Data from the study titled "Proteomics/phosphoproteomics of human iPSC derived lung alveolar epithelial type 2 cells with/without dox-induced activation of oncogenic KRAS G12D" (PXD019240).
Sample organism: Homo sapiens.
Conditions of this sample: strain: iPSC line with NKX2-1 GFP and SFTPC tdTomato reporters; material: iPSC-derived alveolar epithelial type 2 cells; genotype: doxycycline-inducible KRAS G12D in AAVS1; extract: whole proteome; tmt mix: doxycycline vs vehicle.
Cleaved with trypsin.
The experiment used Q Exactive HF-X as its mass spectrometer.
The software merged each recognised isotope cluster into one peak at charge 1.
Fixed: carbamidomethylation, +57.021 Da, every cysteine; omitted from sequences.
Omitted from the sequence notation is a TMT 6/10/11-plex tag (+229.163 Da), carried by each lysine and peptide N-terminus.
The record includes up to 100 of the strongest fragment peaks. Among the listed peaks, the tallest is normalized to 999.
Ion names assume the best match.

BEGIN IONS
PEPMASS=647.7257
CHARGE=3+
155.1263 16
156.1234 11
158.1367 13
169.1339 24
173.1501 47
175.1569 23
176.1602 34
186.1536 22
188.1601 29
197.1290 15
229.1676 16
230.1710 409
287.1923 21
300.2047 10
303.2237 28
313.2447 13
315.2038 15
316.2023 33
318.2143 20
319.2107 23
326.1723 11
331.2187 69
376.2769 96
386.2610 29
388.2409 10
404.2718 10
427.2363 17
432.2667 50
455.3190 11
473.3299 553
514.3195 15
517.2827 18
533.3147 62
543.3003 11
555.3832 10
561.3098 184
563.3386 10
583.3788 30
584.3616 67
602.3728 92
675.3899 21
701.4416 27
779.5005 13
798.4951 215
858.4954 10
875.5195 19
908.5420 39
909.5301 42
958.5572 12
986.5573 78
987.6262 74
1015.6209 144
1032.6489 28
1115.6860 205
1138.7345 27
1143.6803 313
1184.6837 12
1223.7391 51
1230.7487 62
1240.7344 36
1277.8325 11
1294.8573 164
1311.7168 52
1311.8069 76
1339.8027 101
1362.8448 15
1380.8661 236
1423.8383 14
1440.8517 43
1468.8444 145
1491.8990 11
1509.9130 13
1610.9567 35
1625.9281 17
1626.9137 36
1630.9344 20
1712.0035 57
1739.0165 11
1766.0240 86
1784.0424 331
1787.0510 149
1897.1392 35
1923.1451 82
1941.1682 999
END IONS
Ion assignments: 376.2769 = y1, 473.3299 = y2, 602.3728 = y3, 701.4416 = y4, 798.4951 = y5, 1380.8661 = y8, 1509.9130 = y9, 1610.9567 = y10, 331.2187 = b1, 432.2667 = b2, 561.3098 = b3, 1015.6209 = b5, 1143.6803 = b6, 1240.7344 = b7, 1339.8027 = b8, 1468.8444 = b9, 455.3190 = y2-H2O, 584.3616 = y3-H2O, 908.5420 = y6-H2O, 909.5301 = y6-NH3, 1362.8448 = y8-H2O, 1491.8990 = y9-H2O, 543.3003 = b3-H2O, 563.3386 = b6-H2O++, 303.2237 = a1, 404.2718 = a2, 533.3147 = a3, 987.6262 = a5, 1115.6860 = a6, 1311.8069 = a8, 1440.8517 = a9, 1941.1682 = p, 169.1339 = int. PV-CO, 197.1290 = int. PV, 326.1723 = int. PVE, 583.3788 = int. PKQ, 779.5005 = int. PKQPV, 230.1710 = cleaved tag
Suggested sequence: TTEPKQPVEPK 0.99
Mods: only the fixed ones
Elemental formula: C79[13C]12H152N17[15N]3O25
Calculated mass: 1940.1551 Da
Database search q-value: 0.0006
Protein match: G/T mismatch-specific thymine DNA glycosylase (TDG, Q13569)
Protein positions: 67-77
Residues the ladder does not order: P4-K5